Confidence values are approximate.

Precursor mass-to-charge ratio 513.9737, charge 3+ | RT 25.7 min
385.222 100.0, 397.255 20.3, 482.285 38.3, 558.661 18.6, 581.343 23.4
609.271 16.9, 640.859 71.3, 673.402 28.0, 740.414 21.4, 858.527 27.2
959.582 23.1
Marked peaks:
397.26	y3 +HIK
673.40	y5 +IY
858.53	y7 +GK
959.58	y8 +T
385.22	b3 +RLD
581.34	b5 +PV
640.86	b11(2+)
482.29	b9-17(2+)
Proposed peptides:
* RLDPVTGKIYHIK [moderate]
* RLDPVTGKIYHLK [very weak]
Leucine and isoleucine cannot be told apart here.
Precursor neutral mass: 1538.899 Da

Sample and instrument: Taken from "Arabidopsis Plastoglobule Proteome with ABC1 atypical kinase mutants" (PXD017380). Material from Arabidopsis thaliana was analysed. Conditions of this sample: strain: Col-0; time: 2.5 weeks growth; medium: soil, 16 hour photoperiod. The enzyme used for digestion was trypsin. Spectra were acquired on Q Exactive.